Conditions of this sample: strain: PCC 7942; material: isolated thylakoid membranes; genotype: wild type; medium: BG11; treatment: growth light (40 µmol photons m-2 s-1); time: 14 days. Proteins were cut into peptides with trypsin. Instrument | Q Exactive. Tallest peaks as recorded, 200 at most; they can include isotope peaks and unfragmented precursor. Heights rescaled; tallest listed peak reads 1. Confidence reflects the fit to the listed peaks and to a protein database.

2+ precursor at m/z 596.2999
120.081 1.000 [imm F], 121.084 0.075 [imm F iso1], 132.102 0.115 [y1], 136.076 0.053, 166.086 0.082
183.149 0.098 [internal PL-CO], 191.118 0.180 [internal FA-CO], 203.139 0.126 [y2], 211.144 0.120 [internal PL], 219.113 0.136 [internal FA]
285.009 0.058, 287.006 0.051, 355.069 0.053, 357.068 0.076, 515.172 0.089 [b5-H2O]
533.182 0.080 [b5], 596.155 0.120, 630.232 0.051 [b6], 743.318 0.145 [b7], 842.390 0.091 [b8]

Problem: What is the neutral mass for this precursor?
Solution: Computed: 1190.585 Da. Method: (m/z − 1.00728) × 2.

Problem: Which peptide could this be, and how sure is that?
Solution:
#1 QDSSDPLVFAL	0.99

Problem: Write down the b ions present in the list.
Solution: b5, b6, b7 and b8.

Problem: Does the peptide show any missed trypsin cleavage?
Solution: Missed sites: 0.

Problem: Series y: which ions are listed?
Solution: y1 and y2.